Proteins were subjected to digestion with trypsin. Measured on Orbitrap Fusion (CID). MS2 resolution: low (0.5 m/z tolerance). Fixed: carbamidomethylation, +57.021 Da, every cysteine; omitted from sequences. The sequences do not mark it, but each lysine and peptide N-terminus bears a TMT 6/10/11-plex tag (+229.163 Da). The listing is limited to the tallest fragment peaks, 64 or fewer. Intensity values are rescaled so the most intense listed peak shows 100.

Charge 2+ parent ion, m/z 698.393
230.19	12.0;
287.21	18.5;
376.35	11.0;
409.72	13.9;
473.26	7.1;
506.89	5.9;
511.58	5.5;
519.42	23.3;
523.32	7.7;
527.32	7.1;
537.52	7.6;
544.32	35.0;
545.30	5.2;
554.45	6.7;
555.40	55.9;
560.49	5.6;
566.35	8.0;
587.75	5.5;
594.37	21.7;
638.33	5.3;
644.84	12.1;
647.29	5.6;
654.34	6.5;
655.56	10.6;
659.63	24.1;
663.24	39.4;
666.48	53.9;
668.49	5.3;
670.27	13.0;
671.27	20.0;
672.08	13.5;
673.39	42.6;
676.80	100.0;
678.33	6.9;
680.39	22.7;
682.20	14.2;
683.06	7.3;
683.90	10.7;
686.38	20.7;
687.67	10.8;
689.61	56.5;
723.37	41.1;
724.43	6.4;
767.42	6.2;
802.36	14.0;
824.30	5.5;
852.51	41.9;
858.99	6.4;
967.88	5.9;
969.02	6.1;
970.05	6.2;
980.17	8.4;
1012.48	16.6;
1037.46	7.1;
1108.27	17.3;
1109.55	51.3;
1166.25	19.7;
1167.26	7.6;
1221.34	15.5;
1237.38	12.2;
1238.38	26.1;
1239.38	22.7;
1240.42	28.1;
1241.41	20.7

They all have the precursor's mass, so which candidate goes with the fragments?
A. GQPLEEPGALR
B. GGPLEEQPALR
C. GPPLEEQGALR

The answer is GPPLEEQGALR, option C. b and y ions matched in the spectrum: 7 for A, 8 for B and 15 for C.

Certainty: 0.99
Interpreted peaks: 287.21 (b1+), 506.89 (y9++), 527.32 (y5-NH3+), 544.32 (y5+), 545.30 (y5+ M+1), 555.40 (y10++), 566.35 (a4+), 594.37 (b4+), 673.39 (y6+), 689.61 (precursor-H2O++), 723.37 (b5+), 724.43 (b5+ M+1), 802.36 (y7+), 852.51 (b6+), 1012.48 (y9+), 1037.46 (b8+), 1109.55 (y10+)